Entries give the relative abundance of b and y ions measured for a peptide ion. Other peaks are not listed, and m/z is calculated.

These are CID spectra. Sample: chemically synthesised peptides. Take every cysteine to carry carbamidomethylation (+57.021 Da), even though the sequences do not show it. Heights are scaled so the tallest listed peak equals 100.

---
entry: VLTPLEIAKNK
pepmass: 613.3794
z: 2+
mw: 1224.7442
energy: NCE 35
moz: [213.16,261.16,314.21,389.25,408.25,456.78,460.29,507.30,524.34,540.33,563.85,573.37,653.39,702.41,766.47,815.50,837.51,912.55,965.60,1013.60,1079.65]
I: [11,3,15,4,2,46,7,100,2,2,6,10,5,8,6,4,2,72,2,22,3]
label: ["b2","y2","b3","y3","y7(2+)","y8(2+)","y4","y9(2+)","b5","b10(2+)","y10(2+)","y5","b6","y6","b7","y7","b8","y8","b9","y9","b10"]

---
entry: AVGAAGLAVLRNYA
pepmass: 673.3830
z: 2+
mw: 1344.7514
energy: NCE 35
moz: [253.12,367.16,370.21,427.23,490.31,523.26,524.30,540.31,547.33,611.35,628.86,636.35,637.86,710.42,735.41,806.45,823.50,919.54,976.56,979.60,1047.59,1093.65]
I: [4,8,4,2,8,34,7,12,25,16,100,26,13,18,19,25,23,4,12,38,2,19]
label: ["y2","y3","b5","b6","b11(2+)","y4","y10(2+)","b7","b12(2+)","b8","b13(2+)","y5","y13(2+)","b9","y6","y7","b10","y8","y9","b11","y10","b12"]

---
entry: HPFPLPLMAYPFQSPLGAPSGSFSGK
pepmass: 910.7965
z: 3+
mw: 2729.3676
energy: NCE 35
moz: [438.23,467.25,502.77,525.27,552.79,582.29,584.30,592.32,596.30,632.83,660.33,669.32,689.38,706.37,766.37,770.39,782.39,802.46,813.91,837.41,862.44,863.93,894.43,899.44,933.50,947.49,964.96,983.01,1004.54,1007.52,1021.51,1031.53,1075.05,1104.57,1126.57,1147.08,1167.60,1175.10,1191.60,1220.61,1248.64,1264.13,1264.65,1292.64,1319.66,1411.72,1539.78,1563.78,1626.81]
I: [2,2,7,1,20,2,6,2,9,1,4,2,2,5,65,17,48,5,62,11,4,11,20,18,4,14,2,100,11,4,1,2,4,42,2,7,35,1,19,6,5,3,3,2,3,3,5,8,4]
label: ["y4","b8(2+)","b9(2+)","y5","y12(2+)","y6","b10(2+)","b5","y13(2+)","b11(2+)","y14(2+)","y7","b6","b12(2+)","y8","b13(2+)","y16(2+)","b7","b14(2+)","y9","b15(2+)","y17(2+)","y10","y18(2+)","b8","b17(2+)","y19(2+)","b18(2+)","b9","y11","y20(2+)","b19(2+)","b20(2+)","y12","y22(2+)","b22(2+)","b10","y23(2+)","y13","b23(2+)","y24(2+)","b24(2+)","b11","b25(2+)","y14","b12","b13","y16","b14"]

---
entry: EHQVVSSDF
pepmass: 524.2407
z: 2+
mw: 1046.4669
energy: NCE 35
moz: [166.09,267.11,281.11,340.67,368.15,384.19,395.17,441.70,455.18,459.72,494.24,554.25,593.30,653.31,680.34,767.37,781.37,882.40]
I: [14,2,22,1,12,1,2,17,69,2,19,14,100,2,23,10,1,44]
label: ["y1","b2","y2","b6(2+)","y3","b7(2+)","b3","b8(2+)","y4","y8(2+)","b4","y5","b5","y6","b6","b7","y7","b8"]

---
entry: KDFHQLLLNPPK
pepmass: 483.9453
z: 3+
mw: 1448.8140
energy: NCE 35
moz: [147.11,228.13,244.17,264.63,284.68,328.66,341.22,385.20,391.20,397.76,441.75,455.26,461.79,498.29,528.26,530.32,555.31,568.35,603.84,652.36,656.32,661.37,681.43,769.40,794.51,922.57]
I: [5,4,7,5,2,25,39,25,4,4,39,21,14,11,26,11,14,42,21,14,7,100,49,4,21,4]
label: ["y1","y4(2+)","y2","b4(2+)","y5(2+)","b5(2+)","y3","b6(2+)","b3","y7(2+)","b7(2+)","y4","y8(2+)","b8(2+)","b4","y9(2+)","b9(2+)","y5","b10(2+)","b11(2+)","b5","y11(2+)","y6","b6","y7","y8"]

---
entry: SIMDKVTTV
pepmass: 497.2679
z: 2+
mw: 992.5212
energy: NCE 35
moz: [201.12,219.13,274.18,320.18,332.16,388.20,397.21,419.25,438.73,447.19,453.75,547.34,575.29,662.37,674.35,775.40,793.41,876.45]
I: [27,9,4,3,5,3,17,8,41,13,5,2,4,14,6,15,100,16]
label: ["b2","y2","y5(2+)","y3","b3","b7(2+)","y7(2+)","y4","b8(2+)","b4","y8(2+)","y5","b5","y6","b6","b7","y7","b8"]